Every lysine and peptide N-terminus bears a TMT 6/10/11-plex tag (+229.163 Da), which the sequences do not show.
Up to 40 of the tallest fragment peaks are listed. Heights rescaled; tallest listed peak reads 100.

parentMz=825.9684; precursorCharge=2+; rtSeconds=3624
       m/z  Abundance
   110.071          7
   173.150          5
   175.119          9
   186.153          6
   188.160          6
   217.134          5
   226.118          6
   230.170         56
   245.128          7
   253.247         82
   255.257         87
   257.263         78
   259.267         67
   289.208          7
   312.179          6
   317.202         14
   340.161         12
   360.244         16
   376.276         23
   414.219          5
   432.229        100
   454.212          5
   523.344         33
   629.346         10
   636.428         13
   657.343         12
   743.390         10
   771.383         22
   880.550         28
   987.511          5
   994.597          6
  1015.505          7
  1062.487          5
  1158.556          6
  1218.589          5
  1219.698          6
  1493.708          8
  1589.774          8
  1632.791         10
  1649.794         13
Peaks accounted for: y1 +K at 376.276, y2 +F at 523.344, y3 +I at 636.428, y5 +PF at 880.550, y6 +N at 994.597, y8 +PQ at 1219.698, b1 +S at 317.202, b2 +D at 432.229, b4 +PQ at 657.343, b5 +N at 771.383, b7 +PF at 1015.505, b2-H2O at 414.219, a1 at 289.208, a4 at 629.346, a5 at 743.390, a7 at 987.511, int PQN at 340.161, whole tag at 230.170
Call: SDPQNPFIFK
Probability: 99%
Next best: nothing close
Calculated monoisotopic mass: 1649.9183 Da | Precursor error: +2.4 ppm | Intensity explained: 45% | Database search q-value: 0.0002 | Precursor neutral mass: 1649.922 Da | Order not shown by the fragments: P3-Q4, P6-F7

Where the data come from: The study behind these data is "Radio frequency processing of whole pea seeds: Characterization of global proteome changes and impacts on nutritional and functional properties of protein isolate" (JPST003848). The sample analysed here came from Lathyrus oleraceus subsp. oleraceus. Yellow pea seeds were treated with radio frequency processing and the protein isolate was analysed by TMT-labelled global proteomics. Runs are fractions of two TMT plexes; the mixed conditions are labelled within each run. Sample conditions: material: seed protein isolate. The digestion used trypsin. Instrument used: Q Exactive.